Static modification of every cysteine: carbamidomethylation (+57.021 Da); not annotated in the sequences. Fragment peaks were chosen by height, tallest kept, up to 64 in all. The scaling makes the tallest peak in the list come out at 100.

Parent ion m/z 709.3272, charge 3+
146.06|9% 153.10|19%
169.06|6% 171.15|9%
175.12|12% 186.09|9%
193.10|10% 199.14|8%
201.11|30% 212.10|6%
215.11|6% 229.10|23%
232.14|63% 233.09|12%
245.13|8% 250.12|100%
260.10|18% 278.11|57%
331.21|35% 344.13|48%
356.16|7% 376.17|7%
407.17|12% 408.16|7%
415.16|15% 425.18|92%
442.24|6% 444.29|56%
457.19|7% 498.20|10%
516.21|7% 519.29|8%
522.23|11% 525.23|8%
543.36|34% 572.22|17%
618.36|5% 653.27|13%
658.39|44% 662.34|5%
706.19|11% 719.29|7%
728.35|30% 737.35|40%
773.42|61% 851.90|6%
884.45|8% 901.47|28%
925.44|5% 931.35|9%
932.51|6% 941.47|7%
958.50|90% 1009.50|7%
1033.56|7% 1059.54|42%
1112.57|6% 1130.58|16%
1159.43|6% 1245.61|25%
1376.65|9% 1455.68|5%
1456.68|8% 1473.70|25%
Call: NYFPMPMDATGQDDVLVGR
Probability correct: 99%
Modifications: none
Molecular formula: C92H140N24O30S2
Theoretical neutral mass: 2124.9609 Da
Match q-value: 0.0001
Taxon: Synechocystis sp.
Measured neutral mass: 2124.960 Da
Peak annotations:
* 175.12 = y1
* 186.09 = int GQ
* 201.11 = int PM-CO
* 215.11 = y2-NH3
* 229.10 = int PM
* 232.14 = y2
* 245.13 = int FP
* 250.12 = a2
* 260.10 = b2-H2O
* 278.11 = b2
* 331.21 = y3
* 344.13 = int PMD
* 376.17 = int FPM
* 407.17 = b3-H2O
* 408.16 = b3-NH3
* 415.16 = int PMDA
* 425.18 = b3
* 442.24 = y8-H2O^2+
* 444.29 = y4
* 457.19 = int PMPM
* 516.21 = int PMDAT
* 522.23 = b4
* 543.36 = y5
* 572.22 = int PMPMD
* 653.27 = b5
* 658.39 = y6
* 728.35 = y14-H2O^2+
* 737.35 = y14^2+
* 773.42 = y7
* 884.45 = y8-NH3
* 901.47 = y8
* 941.47 = y9-NH3
* 958.50 = y9
* 1059.54 = y10
* 1112.57 = y11-H2O
* 1130.58 = y11
* 1245.61 = y12
* 1376.65 = y13
* 1455.68 = y14-H2O
* 1456.68 = y14-NH3
* 1473.70 = y14

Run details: Sample from Synechocystis sp. PCC 6803 substr. GT-I. Recorded for this sample: strain: PCC 6803 substrain GT-I; material: cells; medium: BG-11; setting: turbidostat photobioreactor, artificial day-night light regime, 7% CO2. The protein sample was treated with trypsin for digestion. Peptides were fragmented with HCD and the spectra were recorded on Q Exactive HF.